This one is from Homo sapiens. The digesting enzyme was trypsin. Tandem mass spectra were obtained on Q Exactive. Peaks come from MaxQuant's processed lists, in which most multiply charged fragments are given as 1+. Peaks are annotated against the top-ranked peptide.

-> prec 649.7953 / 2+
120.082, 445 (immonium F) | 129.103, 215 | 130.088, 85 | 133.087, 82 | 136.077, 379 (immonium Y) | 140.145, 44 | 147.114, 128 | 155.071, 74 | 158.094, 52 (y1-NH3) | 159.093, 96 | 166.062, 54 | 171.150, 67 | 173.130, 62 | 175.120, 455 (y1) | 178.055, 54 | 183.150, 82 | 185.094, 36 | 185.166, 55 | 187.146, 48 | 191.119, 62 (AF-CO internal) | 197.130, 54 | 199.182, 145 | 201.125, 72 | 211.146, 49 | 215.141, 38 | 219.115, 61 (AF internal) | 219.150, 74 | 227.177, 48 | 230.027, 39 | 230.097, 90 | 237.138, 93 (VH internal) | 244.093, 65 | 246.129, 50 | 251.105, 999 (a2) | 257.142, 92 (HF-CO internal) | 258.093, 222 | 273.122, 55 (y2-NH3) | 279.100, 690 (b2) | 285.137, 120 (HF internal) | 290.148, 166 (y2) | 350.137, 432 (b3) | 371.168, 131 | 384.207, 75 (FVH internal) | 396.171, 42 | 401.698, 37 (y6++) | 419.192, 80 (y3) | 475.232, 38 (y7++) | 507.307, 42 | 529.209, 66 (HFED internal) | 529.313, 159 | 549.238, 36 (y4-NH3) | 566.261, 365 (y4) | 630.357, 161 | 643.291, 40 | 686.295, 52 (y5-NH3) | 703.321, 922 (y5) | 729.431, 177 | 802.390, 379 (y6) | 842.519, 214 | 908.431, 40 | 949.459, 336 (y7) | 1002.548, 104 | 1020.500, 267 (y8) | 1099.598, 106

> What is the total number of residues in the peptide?
It has 10 residues.

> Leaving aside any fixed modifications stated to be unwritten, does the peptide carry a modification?
Nope.

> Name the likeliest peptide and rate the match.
{"DYAFVHFEDR": 0.99}

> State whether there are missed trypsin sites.
No missed sites.

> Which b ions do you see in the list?
b2 and b3.